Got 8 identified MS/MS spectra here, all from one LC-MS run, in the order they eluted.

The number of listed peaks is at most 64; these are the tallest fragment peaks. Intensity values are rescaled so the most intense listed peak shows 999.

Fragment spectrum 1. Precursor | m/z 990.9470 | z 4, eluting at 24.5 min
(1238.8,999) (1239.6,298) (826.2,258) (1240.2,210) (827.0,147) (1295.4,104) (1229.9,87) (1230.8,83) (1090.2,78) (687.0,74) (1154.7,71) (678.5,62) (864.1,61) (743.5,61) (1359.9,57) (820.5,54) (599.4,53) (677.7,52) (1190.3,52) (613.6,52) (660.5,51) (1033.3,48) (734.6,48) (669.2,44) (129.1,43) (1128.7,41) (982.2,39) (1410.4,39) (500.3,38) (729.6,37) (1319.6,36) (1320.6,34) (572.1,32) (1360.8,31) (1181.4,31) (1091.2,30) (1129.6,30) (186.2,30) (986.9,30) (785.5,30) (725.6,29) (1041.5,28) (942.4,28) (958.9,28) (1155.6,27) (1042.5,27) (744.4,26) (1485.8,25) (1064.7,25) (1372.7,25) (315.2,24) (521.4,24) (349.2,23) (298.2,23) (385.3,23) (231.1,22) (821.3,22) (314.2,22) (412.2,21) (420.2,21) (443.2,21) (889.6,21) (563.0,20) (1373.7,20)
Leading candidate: GKQADVADQQTTELPAENGETENQSPASEEEKEAKSD, 0.99
Elemental formula: C159H254N46O72; Theoretical neutral mass: 3959.7628 Da; Share of listed intensity explained: 51%; Neutral mass: 3959.759 Da
Peak assignments:
| m/z | ion |
|---|---|
| 1238.8 | y23 2+ |
| 826.2 | y23 3+ |
| 1295.4 | y24 2+ |
| 1229.9 | y23-H2O 2+ or y23-NH3 2+ |
| 1090.2 | y20 2+ |
| 743.5 | b14 2+ |
| 1359.9 | y25 2+ |
| 599.4 | b6 |
| 1190.3 | y22 2+ |
| 500.3 | b5 |
| 1319.6 | y12 |
| 1320.6 | y12 isotope |
| 186.2 | b2 |
| 785.5 | b8 |
| 1041.5 | b10 |
| 1485.8 | b14 |
| 1372.7 | b13 |
| 521.4 | b10 2+ |
| 349.2 | y3 |
| 385.3 | b4 |
| 314.2 | b3 |
| 420.2 | y4 |
| 889.6 | y16 2+ |
| 1373.7 | b13 isotope |

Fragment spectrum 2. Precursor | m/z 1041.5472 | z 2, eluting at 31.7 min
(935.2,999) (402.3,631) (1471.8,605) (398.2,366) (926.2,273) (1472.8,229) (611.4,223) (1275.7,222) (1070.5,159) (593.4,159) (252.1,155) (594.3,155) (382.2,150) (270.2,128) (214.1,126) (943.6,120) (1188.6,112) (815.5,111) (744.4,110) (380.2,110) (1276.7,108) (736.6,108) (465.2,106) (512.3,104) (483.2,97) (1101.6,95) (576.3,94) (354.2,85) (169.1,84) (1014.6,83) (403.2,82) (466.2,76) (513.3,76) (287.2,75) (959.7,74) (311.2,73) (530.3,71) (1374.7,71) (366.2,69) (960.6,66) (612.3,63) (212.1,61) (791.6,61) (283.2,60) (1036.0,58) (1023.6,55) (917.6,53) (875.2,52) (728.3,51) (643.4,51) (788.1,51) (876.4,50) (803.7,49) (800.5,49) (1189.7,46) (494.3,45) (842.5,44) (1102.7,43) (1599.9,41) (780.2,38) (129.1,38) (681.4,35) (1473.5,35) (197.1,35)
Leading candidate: VNPATQPVSSSAQATLQPGTK, 0.99
Elemental formula: C88H148N26O32; Theoretical neutral mass: 2081.0753 Da; Share of listed intensity explained: 71%; Neutral mass: 2081.080 Da
Peak assignments:
| m/z | ion |
|---|---|
| 935.2 | y19 2+ |
| 402.3 | y4 |
| 1471.8 | y15 |
| 926.2 | y19-H2O 2+ |
| 1472.8 | y15 isotope |
| 611.4 | b6 |
| 1275.7 | y13 |
| 593.4 | b6-H2O |
| 382.2 | b4 |
| 214.1 | b2 |
| 943.6 | y9 |
| 1188.6 | y12 |
| 815.5 | y8 |
| 744.4 | y7 |
| 1276.7 | y13 isotope |
| 736.6 | y15 2+ |
| 465.2 | b5-H2O |
| 512.3 | y5-H2O |
| 483.2 | b5 |
| 1101.6 | y11 |
| 354.2 | a4 |
| 1014.6 | y10 |
| 403.2 | y4 isotope |
| 287.2 | y3-H2O |
| 311.2 | b3 |
| 530.3 | y5 |
| 1374.7 | y14 |
| 612.3 | b6 isotope |
| 791.6 | y16-H2O 2+ |
| 283.2 | a3 |
| 643.4 | y6 |
| 800.5 | y16 2+ |
| 1189.7 | y12 isotope |
| 1102.7 | y11 isotope |
| 1599.9 | y16 |
| 129.1 | y1-H2O |
| 197.1 | b2-NH3 |

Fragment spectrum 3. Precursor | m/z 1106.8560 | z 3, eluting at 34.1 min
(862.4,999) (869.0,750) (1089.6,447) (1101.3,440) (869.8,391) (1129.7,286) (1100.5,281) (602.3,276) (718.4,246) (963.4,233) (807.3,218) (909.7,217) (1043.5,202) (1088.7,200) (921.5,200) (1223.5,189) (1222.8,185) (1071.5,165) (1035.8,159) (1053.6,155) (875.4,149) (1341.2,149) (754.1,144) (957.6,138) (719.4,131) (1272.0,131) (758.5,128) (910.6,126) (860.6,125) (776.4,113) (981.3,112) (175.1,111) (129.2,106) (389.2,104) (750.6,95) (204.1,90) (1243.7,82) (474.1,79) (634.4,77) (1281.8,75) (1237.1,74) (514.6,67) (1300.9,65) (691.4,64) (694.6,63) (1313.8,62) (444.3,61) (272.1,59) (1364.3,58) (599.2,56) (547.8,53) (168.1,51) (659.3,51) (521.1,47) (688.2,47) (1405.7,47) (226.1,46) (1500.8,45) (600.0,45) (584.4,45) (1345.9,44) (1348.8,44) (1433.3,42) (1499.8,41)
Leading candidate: TFSDSTHVSVPNDIVGKGDKTSDLSSEAHCGK, 0.90
Elemental formula: C138H220N40O53S; Theoretical neutral mass: 3317.5470 Da; Share of listed intensity explained: 21%; Neutral mass: 3317.546 Da
Peak assignments:
| m/z | ion |
|---|---|
| 1129.7 | y22 2+ |
| 909.7 | y18 2+ |
| 921.5 | b18 2+ |
| 1222.8 | y24 2+ |
| 875.4 | b8 |
| 957.6 | y19-H2O 2+ |
| 1272.0 | y25 2+ |
| 758.5 | b22 3+ or b7-H2O |
| 860.6 | y17 2+ |
| 776.4 | b7 |
| 129.2 | y1-H2O |
| 204.1 | y2 |
| 694.6 | b13 2+ |
| 444.3 | y4 |
| 1500.8 | b14 |

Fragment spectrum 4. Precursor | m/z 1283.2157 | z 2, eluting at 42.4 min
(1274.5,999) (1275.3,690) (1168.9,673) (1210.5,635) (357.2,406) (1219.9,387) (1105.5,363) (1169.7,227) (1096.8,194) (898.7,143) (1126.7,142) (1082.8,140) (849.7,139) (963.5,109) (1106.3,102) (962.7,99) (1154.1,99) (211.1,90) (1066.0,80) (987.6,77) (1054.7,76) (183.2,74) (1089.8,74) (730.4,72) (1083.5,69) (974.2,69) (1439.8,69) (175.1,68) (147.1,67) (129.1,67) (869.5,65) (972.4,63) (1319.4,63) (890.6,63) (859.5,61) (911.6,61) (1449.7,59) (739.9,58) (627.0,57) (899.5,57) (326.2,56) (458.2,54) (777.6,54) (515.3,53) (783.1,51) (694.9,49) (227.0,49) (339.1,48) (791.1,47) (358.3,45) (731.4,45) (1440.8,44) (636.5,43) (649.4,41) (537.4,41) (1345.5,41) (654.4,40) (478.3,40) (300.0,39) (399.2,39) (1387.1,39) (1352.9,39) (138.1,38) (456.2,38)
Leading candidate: KTPEVVQSTRPIIEGSISQGTPIK, 0.99
Elemental formula: C112H193N31O37; Theoretical neutral mass: 2564.4174 Da; Share of listed intensity explained: 51%; Neutral mass: 2564.417 Da
Peak assignments:
| m/z | ion |
|---|---|
| 1274.5 | p-H2O 2+ |
| 1168.9 | y22 2+ |
| 1210.5 | b23 2+ or y23-H2O 2+ |
| 357.2 | y3 |
| 1105.5 | b21 2+ |
| 1126.7 | b10 |
| 1154.1 | b22 2+ |
| 987.6 | y10 |
| 730.4 | y7 |
| 1439.8 | y14 |
| 147.1 | y1 |
| 129.1 | y1-H2O |
| 869.5 | b8 |
| 1449.7 | b13 |
| 458.2 | y4 |
| 515.3 | y5 |
| 358.3 | y3 isotope |
| 731.4 | y7 isotope |
| 1440.8 | y14 isotope |
| 636.5 | b6-H2O |
| 537.4 | b5-H2O |
| 654.4 | b6 |
| 456.2 | b4 |

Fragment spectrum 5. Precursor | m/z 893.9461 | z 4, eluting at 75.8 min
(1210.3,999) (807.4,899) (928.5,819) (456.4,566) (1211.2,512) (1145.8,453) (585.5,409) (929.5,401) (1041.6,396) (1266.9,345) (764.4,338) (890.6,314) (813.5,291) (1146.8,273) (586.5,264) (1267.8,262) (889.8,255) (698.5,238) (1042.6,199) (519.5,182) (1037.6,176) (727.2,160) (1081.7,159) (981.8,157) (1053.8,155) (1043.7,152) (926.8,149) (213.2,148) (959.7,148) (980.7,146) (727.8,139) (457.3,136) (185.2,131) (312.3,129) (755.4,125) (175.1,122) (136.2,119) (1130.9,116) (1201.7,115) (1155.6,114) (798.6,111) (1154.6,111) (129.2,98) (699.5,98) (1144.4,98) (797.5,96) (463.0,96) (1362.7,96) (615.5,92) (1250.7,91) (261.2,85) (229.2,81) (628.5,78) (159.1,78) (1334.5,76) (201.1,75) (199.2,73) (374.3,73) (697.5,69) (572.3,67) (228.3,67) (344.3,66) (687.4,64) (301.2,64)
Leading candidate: ALDTTRHELPMQAVHMEGSGQELLDDLEPALR, 0.99
Elemental formula: C151H246N44O52S2; Theoretical neutral mass: 3571.7399 Da; Share of listed intensity explained: 61%; Neutral mass: 3571.755 Da
Peak assignments:
| m/z | ion |
|---|---|
| 1210.3 | b22 2+ |
| 807.4 | b22 3+ |
| 928.5 | y8 |
| 456.4 | y4 |
| 1145.8 | b21 2+ |
| 585.5 | y5 |
| 929.5 | y8 isotope |
| 1041.6 | y9 |
| 1266.9 | b23 2+ |
| 764.4 | b21 3+ |
| 813.5 | y7 |
| 889.8 | p-H2O 4+ |
| 698.5 | y6 |
| 1042.6 | y9 isotope |
| 519.5 | b9 2+ |
| 1037.6 | b9 |
| 1081.7 | b20 2+ or y20-H2O 2+ |
| 727.8 | y20 3+ |
| 457.3 | y4 isotope |
| 185.2 | b2 |
| 175.1 | y1 |
| 1154.6 | y21 2+ or y10 |
| 699.5 | y6 isotope |
| 463.0 | b8 2+ |
| 201.1 | b4 2+ |

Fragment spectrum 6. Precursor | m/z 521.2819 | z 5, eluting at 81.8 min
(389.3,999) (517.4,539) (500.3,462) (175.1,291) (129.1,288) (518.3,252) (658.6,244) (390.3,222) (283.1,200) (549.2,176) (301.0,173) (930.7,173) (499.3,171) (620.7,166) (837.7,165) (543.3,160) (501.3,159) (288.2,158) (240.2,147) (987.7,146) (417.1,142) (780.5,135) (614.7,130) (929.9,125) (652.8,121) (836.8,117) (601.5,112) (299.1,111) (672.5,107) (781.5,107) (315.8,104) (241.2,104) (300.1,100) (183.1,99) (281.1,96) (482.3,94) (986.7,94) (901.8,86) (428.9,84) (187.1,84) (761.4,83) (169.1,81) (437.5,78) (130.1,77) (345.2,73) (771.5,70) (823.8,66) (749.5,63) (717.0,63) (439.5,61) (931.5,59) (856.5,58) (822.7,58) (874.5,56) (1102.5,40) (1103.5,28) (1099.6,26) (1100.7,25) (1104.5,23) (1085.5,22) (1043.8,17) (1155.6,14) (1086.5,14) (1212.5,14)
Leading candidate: KEEMDKLLDKISELEGNLQTLR, 0.99
Elemental formula: C111H192N30O39S; Theoretical neutral mass: 2601.3684 Da; Share of listed intensity explained: 51%; Neutral mass: 2601.373 Da
Peak assignments:
| m/z | ion |
|---|---|
| 389.3 | y3 |
| 517.4 | y4 |
| 500.3 | y4-NH3 or b4-H2O |
| 175.1 | y1 |
| 658.6 | b17 3+ |
| 390.3 | y3 isotope |
| 499.3 | y4-H2O |
| 620.7 | b16 3+ |
| 288.2 | y2 |
| 240.2 | b2-H2O |
| 780.5 | b13 2+ |
| 929.9 | b16 2+ |
| 601.5 | b15 3+ |
| 672.5 | b11 2+ |
| 315.8 | y5 2+ |
| 901.8 | b15 2+ |
| 761.4 | b6 |
| 771.5 | b13-H2O 2+ |
| 874.5 | b7 |
| 1102.5 | b9 |
| 1103.5 | b9 isotope |
| 1085.5 | b9-NH3 |
| 1086.5 | b9-NH3 isotope |

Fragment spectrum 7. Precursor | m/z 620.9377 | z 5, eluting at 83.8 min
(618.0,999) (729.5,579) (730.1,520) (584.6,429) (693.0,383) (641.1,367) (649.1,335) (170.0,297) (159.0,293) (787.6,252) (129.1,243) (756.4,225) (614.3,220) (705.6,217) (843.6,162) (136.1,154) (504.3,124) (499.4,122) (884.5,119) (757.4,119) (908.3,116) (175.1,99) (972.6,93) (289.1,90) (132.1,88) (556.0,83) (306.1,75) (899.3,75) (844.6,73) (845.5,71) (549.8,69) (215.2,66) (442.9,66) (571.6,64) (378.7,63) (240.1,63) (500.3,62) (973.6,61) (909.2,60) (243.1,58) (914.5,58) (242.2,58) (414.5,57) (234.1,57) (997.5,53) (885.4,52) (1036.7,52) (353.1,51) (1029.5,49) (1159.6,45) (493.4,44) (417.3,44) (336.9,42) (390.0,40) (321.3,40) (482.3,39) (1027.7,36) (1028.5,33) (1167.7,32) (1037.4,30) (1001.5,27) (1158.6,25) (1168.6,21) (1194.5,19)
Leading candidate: WFNRLQAIEKELYELGLLKDHSLER, 0.99
Elemental formula: C142H222N38O40; Theoretical neutral mass: 3099.6506 Da; Share of listed intensity explained: 43%; Neutral mass: 3099.652 Da
Peak assignments:
| m/z | ion |
|---|---|
| 729.5 | y18 3+ |
| 584.6 | y10 2+ |
| 641.1 | y11 2+ |
| 159.0 | imm W |
| 756.4 | y6 |
| 705.6 | y12 2+ |
| 843.6 | y14 2+ |
| 136.1 | imm Y |
| 504.3 | y4 |
| 499.4 | y8 2+ |
| 884.5 | y7 |
| 757.4 | y6 isotope |
| 908.3 | y15 2+ |
| 175.1 | y1 |
| 556.0 | y9 2+ |
| 442.9 | y7 2+ |
| 378.7 | y6 2+ |
| 997.5 | y8 |
| 885.4 | y7 isotope |
| 1036.7 | y17 2+ |
| 1029.5 | b8 |
| 417.3 | y3 |
| 321.3 | y5 2+ |
| 1027.7 | y17-H2O 2+ |
| 1167.7 | y10 |
| 1158.6 | b9 |
| 1168.6 | y10 isotope |

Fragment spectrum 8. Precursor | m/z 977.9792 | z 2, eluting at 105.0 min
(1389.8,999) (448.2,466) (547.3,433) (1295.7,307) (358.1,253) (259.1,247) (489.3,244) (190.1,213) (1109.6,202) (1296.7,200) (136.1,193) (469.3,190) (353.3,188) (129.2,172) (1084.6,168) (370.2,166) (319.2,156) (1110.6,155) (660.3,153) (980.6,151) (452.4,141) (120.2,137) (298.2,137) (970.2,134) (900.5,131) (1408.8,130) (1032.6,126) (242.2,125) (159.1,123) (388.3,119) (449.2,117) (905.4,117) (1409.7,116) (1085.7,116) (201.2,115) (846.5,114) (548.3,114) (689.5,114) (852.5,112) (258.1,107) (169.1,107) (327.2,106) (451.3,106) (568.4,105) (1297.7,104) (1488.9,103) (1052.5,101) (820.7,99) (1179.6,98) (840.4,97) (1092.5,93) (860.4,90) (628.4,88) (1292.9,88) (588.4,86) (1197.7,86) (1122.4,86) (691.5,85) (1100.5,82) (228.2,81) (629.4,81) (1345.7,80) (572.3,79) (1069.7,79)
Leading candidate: [Acetyl]-M[Oxidation]EEVIWEQYTVTLQK, 0.99
Elemental formula: C88H135N19O29S; Theoretical neutral mass: 1953.9394 Da; Share of listed intensity explained: 45%; Neutral mass: 1953.944 Da
Peak assignments:
| m/z | ion |
|---|---|
| 448.2 | b3 |
| 547.3 | b4 |
| 1295.7 | y10 |
| 489.3 | y4 |
| 190.1 | b1 |
| 1109.6 | y9 |
| 1296.7 | y10 isotope |
| 136.1 | imm Y |
| 129.2 | y1-H2O |
| 370.2 | y3-H2O |
| 319.2 | b2 |
| 1110.6 | y9 isotope |
| 660.3 | b5 |
| 980.6 | y8 |
| 1408.8 | y11 |
| 159.1 | imm W |
| 388.3 | y3 |
| 449.2 | b3 isotope |
| 1409.7 | y11 isotope |
| 846.5 | b6 |
| 548.3 | b4 isotope |
| 689.5 | y6 |
| 852.5 | y7 |
| 258.1 | y2-NH3 |
| 588.4 | y5 |

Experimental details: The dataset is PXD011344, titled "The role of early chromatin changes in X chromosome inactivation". Species of origin: Mus musculus. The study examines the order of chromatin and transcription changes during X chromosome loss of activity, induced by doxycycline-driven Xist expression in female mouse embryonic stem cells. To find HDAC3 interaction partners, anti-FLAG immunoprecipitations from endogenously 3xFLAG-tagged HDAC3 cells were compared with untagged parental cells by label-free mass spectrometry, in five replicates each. Recorded for this sample: strain: TX1072 female embryonic stem cell line or derived clone; material: embryonic stem cell nuclear extract; extract: anti-FLAG immunoprecipitation, on-bead digest. Digestion enzyme: trypsin. MS/MS on Orbitrap Fusion, fragmentation by HCD. The fragment scans are low resolution (about ±0.5 m/z).